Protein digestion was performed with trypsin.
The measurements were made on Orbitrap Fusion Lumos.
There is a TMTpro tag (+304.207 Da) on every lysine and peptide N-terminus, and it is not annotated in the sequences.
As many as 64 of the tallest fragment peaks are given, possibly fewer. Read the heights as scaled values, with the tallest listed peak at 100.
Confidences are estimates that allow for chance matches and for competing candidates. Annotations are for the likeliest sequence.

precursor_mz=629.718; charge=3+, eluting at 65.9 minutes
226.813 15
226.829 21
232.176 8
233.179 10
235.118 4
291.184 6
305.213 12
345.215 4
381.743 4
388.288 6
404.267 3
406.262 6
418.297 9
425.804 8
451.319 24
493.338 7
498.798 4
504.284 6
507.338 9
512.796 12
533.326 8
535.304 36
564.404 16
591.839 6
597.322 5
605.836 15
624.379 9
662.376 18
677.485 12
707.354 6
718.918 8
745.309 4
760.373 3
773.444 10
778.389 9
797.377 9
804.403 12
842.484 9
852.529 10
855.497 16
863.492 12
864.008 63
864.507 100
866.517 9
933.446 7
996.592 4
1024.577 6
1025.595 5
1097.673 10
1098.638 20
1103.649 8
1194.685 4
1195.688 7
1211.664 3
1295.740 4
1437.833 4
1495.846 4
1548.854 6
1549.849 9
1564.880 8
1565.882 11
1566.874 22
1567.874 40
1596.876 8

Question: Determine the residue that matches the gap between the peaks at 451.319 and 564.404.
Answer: A residue mass of 113.084, that of leucine or isoleucine (L/I), matches the observed gap of 113.085.

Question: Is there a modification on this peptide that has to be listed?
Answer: No reportable modification.

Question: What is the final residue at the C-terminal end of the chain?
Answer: Lysine (K).

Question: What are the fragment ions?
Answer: 451.319 (y1), 564.404 (y2), 677.485 (y3), 1097.673 (y6), 418.297 (b1), 533.326 (b2), 345.215 (b3^2), 1024.577 (b6), 512.796 (b6^2), 605.836 (b7^2), 662.376 (b8^2), 718.918 (b9^2), 773.444 (b4-NH3), 504.284 (b6-NH3^2), 597.322 (b7-NH3^2), 996.592 (a6), 305.213 (whole tag)

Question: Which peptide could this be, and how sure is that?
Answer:
1. IDRTPHWLIK	confident

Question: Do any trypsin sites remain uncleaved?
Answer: missed=1; after R3.

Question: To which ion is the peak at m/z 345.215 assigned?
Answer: The peak at m/z 345.215 belongs to b3^2, i.e. the first 3 residues (IDR), charge 2+.

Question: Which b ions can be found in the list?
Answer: b1, b2, b3, b6, b7, b8 and b9.